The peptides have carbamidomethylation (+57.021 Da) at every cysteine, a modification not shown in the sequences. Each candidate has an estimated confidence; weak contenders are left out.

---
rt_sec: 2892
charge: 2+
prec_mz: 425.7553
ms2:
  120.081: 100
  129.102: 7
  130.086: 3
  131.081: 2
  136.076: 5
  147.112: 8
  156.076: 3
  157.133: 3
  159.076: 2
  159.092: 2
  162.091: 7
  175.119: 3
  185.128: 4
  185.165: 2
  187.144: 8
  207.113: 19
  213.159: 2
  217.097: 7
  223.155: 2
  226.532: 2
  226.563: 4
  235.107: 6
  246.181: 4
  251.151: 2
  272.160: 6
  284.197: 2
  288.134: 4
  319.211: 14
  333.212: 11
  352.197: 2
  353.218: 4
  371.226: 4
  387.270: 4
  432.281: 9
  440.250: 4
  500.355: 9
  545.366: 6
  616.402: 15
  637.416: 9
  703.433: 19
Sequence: FSAIVSVK (0.99)
Chemical formula: C40H67N9O11 | Calculated monoisotopic mass: 849.4960 Da | Mass error: +0.1 ppm | Explained intensity: 74% | Bond coverage: 7 of 7 | From protein: ABC transporter permease (CBS1_04830, A0ABX5QRX3) | Measured neutral mass: 849.496 Da | Residues the ladder does not order: none
Interpreted peaks: 147.112 -> y1, 246.181 -> y2, 333.212 -> y3, 432.281 -> y4, 545.366 -> y5, 616.402 -> y6, 703.433 -> y7, 235.107 -> b2, 129.102 -> y1-H2O, 130.086 -> y1-NH3, 217.097 -> b2-H2O, 288.134 -> b3-H2O, 207.113 -> a2, 131.081 -> int SA-CO, 157.133 -> int AI-CO, 159.076 -> int SA, 185.128 -> int AI, 185.165 -> int IV-CO, 213.159 -> int IV, 272.160 -> int SAI, 284.197 -> int AIV, 371.226 -> int SAIV, 120.081 -> imm F

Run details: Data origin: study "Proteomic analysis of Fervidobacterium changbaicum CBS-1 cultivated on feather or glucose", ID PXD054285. The biological material was derived from Fervidobacterium changbaicum. Proteolysis: trypsin. Acquisition instrument: Orbitrap Exploris 480.